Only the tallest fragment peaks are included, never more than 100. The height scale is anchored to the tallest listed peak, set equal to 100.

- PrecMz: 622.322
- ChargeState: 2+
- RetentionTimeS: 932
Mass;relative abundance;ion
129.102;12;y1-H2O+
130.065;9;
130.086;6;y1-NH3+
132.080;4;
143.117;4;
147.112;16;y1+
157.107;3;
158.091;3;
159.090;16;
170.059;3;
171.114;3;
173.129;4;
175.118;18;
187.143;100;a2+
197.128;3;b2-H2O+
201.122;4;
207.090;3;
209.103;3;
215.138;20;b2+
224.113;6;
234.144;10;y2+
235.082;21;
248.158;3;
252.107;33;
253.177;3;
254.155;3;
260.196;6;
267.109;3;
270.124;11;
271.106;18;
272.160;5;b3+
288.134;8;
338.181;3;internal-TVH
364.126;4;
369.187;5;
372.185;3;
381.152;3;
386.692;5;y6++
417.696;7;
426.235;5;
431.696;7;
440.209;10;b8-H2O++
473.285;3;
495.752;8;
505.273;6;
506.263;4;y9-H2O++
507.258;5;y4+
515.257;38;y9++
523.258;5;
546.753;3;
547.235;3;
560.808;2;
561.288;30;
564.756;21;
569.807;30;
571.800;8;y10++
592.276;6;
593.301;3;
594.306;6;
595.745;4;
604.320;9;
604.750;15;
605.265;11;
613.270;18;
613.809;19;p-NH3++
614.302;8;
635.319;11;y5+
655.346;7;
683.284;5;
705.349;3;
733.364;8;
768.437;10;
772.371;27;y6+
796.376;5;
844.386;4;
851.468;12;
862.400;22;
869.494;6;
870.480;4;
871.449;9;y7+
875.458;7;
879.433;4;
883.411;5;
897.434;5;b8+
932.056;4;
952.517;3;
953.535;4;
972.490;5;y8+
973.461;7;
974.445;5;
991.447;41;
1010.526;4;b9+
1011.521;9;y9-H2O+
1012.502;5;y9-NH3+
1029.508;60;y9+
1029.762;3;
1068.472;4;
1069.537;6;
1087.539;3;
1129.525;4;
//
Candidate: TIGTVHQC(cam)LSK 90%
Modifications: carbamidomethylation on C8 | Elemental formula: C52H90N16O17S | Theoretical neutral mass: 1242.6391 Da | Matched intensity: 40% | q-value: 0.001 | Protein: PH domain-containing protein (tbc-2, Q23419) | Position in protein: 853-863 | Observed mass: 1242.629 Da

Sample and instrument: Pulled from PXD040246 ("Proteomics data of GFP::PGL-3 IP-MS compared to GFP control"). Sample source (organism): Caenorhabditis elegans. Conditions of this sample: material: embryos; treatment: heat stress (26 °C); extract: GFP-Trap immunoprecipitation. The peptides result from digestion with trypsin. Acquisition: HCD on Orbitrap Exploris 480.